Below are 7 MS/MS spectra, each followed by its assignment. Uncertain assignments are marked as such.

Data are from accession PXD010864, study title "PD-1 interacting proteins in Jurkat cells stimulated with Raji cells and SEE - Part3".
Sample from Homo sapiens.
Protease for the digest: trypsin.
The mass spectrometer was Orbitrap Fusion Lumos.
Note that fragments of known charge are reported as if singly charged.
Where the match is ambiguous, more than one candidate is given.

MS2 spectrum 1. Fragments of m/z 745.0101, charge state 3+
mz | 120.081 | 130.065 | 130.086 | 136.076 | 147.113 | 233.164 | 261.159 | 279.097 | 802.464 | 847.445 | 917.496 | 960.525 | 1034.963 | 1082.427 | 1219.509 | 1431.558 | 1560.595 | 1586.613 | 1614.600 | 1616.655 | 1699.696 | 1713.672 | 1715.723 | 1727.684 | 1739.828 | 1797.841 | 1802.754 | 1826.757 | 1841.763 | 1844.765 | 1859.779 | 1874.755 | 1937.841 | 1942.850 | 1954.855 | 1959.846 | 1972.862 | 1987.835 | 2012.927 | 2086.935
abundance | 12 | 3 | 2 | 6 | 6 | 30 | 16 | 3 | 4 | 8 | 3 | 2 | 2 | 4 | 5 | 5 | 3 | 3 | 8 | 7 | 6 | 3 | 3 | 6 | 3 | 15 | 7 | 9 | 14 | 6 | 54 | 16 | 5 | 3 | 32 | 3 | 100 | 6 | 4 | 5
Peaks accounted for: F immonium (120.081); y_1-NH3 (130.086); y_1 (147.113); a_2 (233.164); b_2 (261.159); y_7 (802.464); y_8 (917.496); y_19-NH3^2 (1034.963); b_13 (1431.558); b_14 (1560.595); y_14 (1616.655); y_15 (1715.723); y_16 (1802.754); y_17-H2O (1841.763); y_17 (1859.779); b_17 (1874.755); y_18-H2O (1954.855); a_18 (1959.846); y_18 (1972.862); b_18 (1987.835)
Hits:
#1 FIIGSVSEDNSEDEISNLVK, carrying a calcium ion in place of two protons (+37.947 Da) at an undetermined site - 90%
Protein's organism: Homo sapiens | Neutral mass: 2232.008 Da

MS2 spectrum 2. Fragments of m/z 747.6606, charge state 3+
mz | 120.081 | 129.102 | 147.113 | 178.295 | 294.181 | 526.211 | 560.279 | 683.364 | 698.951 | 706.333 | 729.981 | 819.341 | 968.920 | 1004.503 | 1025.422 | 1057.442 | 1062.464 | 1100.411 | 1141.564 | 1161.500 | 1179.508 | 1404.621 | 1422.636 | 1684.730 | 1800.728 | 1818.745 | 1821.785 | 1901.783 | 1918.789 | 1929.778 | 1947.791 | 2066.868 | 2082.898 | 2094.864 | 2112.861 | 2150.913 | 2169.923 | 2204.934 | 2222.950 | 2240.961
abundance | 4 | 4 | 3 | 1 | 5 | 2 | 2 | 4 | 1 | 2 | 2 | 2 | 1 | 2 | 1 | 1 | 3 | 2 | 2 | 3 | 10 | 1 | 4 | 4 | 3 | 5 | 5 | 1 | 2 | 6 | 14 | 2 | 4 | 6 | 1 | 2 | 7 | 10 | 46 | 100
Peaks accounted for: F immonium (120.081); y_1-H2O (129.102); y_1 (147.113); y_2 (294.181); y_6 (706.333); b_7 (819.341); y_10 (1004.503); b_9 (1100.411); y_11 (1141.564); y_13-H2O (1404.621); y_13 (1422.636); y_15 (1684.730); b_17-H2O (1800.728); b_17 (1818.745); y_16 (1821.785); y_17-NH3 (1918.789); b_18-H2O (1929.778); b_18 (1947.791); a_19 (2066.868); y_18 (2082.898); b_19 (2094.864); y_19 (2169.923); precursor (2240.961)
Hits:
#1 ASFNHFDKDHGGALGPEEFK plus a calcium ion in place of two protons (+37.947 Da), site not determined - 90%
Protein's organism: Homo sapiens | Neutral mass: 2239.960 Da

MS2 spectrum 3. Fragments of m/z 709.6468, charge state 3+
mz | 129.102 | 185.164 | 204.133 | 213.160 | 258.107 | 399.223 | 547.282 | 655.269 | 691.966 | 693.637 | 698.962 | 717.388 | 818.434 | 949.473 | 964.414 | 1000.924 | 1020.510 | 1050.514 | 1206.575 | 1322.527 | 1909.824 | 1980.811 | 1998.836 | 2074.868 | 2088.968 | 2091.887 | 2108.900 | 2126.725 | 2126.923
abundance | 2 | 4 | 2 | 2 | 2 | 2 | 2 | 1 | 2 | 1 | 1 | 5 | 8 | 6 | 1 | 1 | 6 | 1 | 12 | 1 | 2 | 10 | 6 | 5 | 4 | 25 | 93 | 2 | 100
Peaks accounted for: y_1-H2O (129.102); y_2 (204.133); y_17^2 (964.414); b_11 (1322.527); y_17-H2O (1909.824); b_18 (1980.811); precursor (2126.923)
Hits:
#1 QAQQERDELADEIANSSGK with a calcium ion in place of two protons (+37.947 Da); the site is not settled - 40%
Neutral mass: 2125.919 Da

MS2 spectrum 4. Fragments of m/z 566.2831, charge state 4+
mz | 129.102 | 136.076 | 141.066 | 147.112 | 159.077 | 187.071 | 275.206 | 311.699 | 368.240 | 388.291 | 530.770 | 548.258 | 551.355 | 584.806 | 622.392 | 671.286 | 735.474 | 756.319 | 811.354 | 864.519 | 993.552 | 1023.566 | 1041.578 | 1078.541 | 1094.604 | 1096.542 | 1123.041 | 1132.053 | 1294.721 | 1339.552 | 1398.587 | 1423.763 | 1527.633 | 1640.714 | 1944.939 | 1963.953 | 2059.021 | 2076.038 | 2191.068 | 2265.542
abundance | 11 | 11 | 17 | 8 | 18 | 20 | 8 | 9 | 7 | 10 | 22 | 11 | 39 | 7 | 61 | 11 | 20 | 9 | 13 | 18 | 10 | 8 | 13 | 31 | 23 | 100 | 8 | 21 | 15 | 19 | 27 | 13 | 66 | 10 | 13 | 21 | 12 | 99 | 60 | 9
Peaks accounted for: y_1-H2O (129.102); Y immonium (136.076); y_1 (147.112); a_2 (159.077); b_2 (187.071); y_2 (275.206); y_5^2 (311.699); y_6^2 (368.240); y_3 (388.291); y_4 (551.355); y_5 (622.392); y_6 (735.474); y_7 (864.519); y_8 (993.552); y_9 (1094.604); y_11 (1294.721); b_12 (1398.587); b_13 (1527.633); b_14 (1640.714); y_16-H2O (1944.939); y_17-NH3 (2059.021); y_17 (2076.038); y_18 (2191.068)
Hits:
#1 ADLEM(+15.99)QIESLTEELAYLKK with a sodium ion in place of a proton (+21.982 Da) (unlocalised) - 90%
Protein's organism: Homo sapiens | Neutral mass: 2261.103 Da

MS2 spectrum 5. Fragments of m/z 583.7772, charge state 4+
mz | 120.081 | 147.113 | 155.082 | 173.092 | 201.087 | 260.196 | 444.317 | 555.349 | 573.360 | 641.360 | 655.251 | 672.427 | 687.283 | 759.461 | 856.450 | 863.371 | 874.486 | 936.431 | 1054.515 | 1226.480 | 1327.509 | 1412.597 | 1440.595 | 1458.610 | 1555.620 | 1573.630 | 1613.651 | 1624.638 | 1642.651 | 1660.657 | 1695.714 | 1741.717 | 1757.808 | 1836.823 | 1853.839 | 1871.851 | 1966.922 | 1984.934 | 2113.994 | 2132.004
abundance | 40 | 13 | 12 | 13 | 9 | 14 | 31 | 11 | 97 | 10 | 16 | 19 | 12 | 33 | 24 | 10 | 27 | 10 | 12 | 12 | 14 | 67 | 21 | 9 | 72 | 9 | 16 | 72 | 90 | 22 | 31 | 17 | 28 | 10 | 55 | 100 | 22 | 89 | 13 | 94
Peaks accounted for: F immonium (120.081); y_1 (147.113); a_2 (173.092); b_2 (201.087); y_2 (260.196); y_4 (444.317); y_5-H2O (555.349); y_5 (573.360); y_6 (672.427); y_7 (759.461); y_8 (874.486); y_17^2 (936.431); b_12-H2O (1327.509); b_13-H2O (1440.595); b_13 (1458.610); b_14-H2O (1555.620); b_14 (1573.630); b_15-H2O (1642.651); b_15 (1660.657); b_16-H2O (1741.717); y_16 (1757.808); y_17-H2O (1853.839); y_17 (1871.851); y_18-H2O (1966.922); y_18 (1984.934); y_19-H2O (2113.994); y_19 (2132.004)
Hits:
#1 EAFLNTEDKGDSLDSVEALIK plus a calcium ion in place of two protons (+37.947 Da), site not determined - 90%
Protein's organism: Homo sapiens | Neutral mass: 2331.080 Da

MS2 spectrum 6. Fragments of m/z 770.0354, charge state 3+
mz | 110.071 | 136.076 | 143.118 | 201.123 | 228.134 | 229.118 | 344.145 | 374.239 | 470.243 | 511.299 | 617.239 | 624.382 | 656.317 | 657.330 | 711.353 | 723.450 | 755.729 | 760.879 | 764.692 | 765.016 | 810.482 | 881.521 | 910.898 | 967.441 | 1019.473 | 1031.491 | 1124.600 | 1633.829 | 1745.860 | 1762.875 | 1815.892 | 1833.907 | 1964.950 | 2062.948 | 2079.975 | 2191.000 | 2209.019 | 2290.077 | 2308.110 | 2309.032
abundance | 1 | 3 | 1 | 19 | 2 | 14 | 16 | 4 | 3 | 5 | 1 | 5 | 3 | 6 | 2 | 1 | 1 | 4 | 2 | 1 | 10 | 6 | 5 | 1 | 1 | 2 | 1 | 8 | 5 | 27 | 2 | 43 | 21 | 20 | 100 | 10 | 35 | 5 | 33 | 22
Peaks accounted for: H immonium (110.071); a_2 (201.123); int. LN (228.134); b_2 (229.118); b_3 (344.145); y_3 (374.239); y_4 (511.299); y_5 (624.382); y_6 (723.450); y_13^2 (760.879); y_7 (810.482); y_8 (881.521); y_18-H2O^2 (1031.491); y_14 (1633.829); y_15-NH3 (1745.860); y_15 (1762.875); y_16-H2O (1815.892); y_16 (1833.907); y_17 (1964.950); y_18-NH3 (2062.948); y_18 (2079.975); y_19-H2O (2191.000); y_19 (2209.019)
Hits:
#1 VEDMAELTC(+57.02)LNEASVLHNLK, carrying a sodium ion in place of a proton (+21.982 Da) at an undetermined site - 90%
Neutral mass: 2307.084 Da

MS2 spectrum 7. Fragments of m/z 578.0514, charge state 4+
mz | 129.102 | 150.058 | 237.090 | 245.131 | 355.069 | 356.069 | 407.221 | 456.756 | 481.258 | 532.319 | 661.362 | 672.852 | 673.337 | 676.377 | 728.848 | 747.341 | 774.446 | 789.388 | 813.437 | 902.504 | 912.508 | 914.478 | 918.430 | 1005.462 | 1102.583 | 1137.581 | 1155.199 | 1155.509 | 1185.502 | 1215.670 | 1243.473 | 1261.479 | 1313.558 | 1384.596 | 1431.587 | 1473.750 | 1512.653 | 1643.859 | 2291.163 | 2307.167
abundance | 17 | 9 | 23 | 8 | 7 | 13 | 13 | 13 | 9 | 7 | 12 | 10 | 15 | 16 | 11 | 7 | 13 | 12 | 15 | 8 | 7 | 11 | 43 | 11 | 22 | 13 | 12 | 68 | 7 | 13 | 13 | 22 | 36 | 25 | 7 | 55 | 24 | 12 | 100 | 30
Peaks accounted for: y_4 (532.319); y_5 (661.362); y_11^2 (672.852); y_6 (774.446); y_7 (902.504); y_9 (1102.583); y_10 (1215.670); y_12 (1473.750); y_14 (1643.859)
Hits:
#1 QKH(+57.02)SQAVEELAEQLEQTKR - 30%
#2 (+57.02)-QKHSQAVEELAEQLEQTKR - 15%
#3 QK(+57.02)HSQAVEELAEQLEQTKR - 15%
#4 QKHSQAVE(+57.02)ELAEQLEQTKR - 10%
Positional isomers that this scan does not fully resolve.
Neutral mass: 2308.176 Da